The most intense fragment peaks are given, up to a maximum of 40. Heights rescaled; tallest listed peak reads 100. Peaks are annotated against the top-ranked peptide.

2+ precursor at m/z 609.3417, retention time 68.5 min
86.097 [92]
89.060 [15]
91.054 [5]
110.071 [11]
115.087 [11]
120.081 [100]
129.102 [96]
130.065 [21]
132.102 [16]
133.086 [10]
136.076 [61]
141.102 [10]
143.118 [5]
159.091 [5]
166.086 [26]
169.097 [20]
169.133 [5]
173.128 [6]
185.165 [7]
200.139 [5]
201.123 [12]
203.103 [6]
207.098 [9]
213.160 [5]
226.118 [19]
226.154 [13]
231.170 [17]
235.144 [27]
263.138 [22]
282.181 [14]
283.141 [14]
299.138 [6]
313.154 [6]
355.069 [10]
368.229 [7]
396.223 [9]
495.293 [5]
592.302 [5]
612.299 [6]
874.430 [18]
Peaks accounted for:
m/z 132.102: y1 +L
m/z 231.170: y2 +V
m/z 263.138: b2 +VY
m/z 592.302: b5 +LTD
m/z 874.430: b8 +PQG
m/z 213.160: y2-H2O
m/z 235.144: a2
m/z 283.141: internal-PQG
m/z 396.223: internal-PQGL
m/z 495.293: internal-PQGLV
m/z 86.097: imm. L/I
m/z 136.076: imm. Y
Leading candidate: VYLTDPQGLVL
Posterior probability: 0.99
Runners-up: none found
Modified residues: none; Formula: C57H92N12O17; Precursor mass error: -1.2 ppm; Cleavages seen: 5 of 10; Source protein: L-fucose kinase (FCSK, Q8N0W3); Taxon: Homo sapiens; Measured neutral mass: 1216.669 Da

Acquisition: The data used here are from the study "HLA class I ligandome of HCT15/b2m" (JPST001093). The biological source of the sample is Homo sapiens. Immunopeptidomics study profiling the HLA class I ligandome (peptides presented by HLA class I) of the colorectal cancer cell line HCT15 carrying beta-2-microglobulin (HCT15/b2m). HLA class I complexes were immunoprecipitated with the W6/32 antibody and the eluted peptides analysed by LC-MS/MS; a single run is deposited. Protease digestion: not performed. The measurements were made on Q Exactive.